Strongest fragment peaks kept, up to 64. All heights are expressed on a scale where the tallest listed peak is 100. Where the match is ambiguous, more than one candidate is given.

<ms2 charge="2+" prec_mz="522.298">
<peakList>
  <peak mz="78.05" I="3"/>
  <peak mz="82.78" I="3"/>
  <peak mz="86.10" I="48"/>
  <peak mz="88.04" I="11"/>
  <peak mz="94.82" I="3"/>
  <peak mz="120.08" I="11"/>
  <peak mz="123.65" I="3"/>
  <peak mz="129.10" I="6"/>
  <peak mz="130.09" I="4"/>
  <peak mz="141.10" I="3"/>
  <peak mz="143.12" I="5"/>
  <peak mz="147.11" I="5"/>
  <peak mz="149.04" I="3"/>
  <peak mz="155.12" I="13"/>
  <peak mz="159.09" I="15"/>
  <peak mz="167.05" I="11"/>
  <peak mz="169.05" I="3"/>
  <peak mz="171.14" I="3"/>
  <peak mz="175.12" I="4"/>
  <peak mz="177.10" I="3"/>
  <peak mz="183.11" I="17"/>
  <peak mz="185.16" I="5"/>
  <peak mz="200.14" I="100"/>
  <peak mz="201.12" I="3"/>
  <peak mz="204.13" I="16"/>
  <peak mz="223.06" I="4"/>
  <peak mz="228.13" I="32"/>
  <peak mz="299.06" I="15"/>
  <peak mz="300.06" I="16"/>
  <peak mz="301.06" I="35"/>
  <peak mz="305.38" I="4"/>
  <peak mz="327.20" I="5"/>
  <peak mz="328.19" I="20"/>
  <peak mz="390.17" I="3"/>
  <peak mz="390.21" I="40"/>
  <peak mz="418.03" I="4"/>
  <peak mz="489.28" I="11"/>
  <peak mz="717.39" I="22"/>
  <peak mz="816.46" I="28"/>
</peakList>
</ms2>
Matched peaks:
- y1 +K, 147.11
- y2 +G, 204.13
- y3 +W, 390.21
- y4 +V, 489.28
- y6 +DI, 717.39
- y7 +V, 816.46
- b2 +NL, 228.13
- b3 +V, 327.20
- y1-H2O, 129.10
- y1-NH3, 130.09
- a2, 200.14
- int(LVD), 328.19
- immonium L/I, 86.10
- immonium D, 88.04
- immonium W, 159.09
Leading candidate: NLVDIVWGK
Confidence: 99%
Mods: none; Theoretical neutral mass: 1042.5811 Da; Precursor neutral mass: 1042.581 Da

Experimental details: Source organism: Verticillium dahliae JR2. Sample details: strain: JR2; material: mycelium; medium: simulated xylem medium; time: 2 days; extract: GFP pull-down eluate. Enzyme: trypsin. These spectra were measured on Q Exactive HF. Fragment peaks have been charge-reduced to 1+ wherever their charge could be determined.